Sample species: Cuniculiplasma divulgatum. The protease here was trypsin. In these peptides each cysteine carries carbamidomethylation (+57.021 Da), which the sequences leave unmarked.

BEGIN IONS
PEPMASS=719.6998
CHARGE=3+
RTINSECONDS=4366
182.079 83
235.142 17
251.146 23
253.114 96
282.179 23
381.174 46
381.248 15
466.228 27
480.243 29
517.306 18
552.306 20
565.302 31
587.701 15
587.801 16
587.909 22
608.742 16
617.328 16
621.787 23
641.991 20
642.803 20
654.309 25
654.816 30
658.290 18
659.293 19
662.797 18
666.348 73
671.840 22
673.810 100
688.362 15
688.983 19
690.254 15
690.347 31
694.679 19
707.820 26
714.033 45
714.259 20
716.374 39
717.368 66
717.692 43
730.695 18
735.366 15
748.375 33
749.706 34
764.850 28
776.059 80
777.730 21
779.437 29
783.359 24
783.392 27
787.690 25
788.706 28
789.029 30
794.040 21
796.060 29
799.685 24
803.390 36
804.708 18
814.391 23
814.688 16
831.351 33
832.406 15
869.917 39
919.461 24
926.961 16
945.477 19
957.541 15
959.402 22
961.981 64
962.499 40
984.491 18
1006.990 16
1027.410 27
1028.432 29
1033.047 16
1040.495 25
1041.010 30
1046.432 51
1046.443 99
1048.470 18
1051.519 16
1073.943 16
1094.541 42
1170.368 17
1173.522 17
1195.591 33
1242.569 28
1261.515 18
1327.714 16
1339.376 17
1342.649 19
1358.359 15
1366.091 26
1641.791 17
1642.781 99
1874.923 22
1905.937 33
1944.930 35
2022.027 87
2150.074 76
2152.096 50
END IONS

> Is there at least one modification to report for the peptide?
Yes. On the peptide: deamidation on N5.

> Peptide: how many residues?
Length: 19 residues.

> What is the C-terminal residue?
That is lysine (K).

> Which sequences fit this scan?
IHPPN[Deamidated]GVVFTEDAINYLEK
Est. probability: 90%

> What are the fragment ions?
y4 = 552.306; y5 = 666.348; y6 = 779.437; y9 = 1094.541; y10 = 1195.591; y11 = 1342.649; y11^2 = 671.840; b2 = 251.146; b7 = 716.374; b9 = 962.499; b12^2 = 654.309; b15^2 = 803.390; b9-NH3 = 945.477; b11-H2O^2 = 587.801; precursor-NH3^3 = 714.033; b12^2 iso1 = 654.816

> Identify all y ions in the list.
y4, y5, y6, y9, y10 and y11.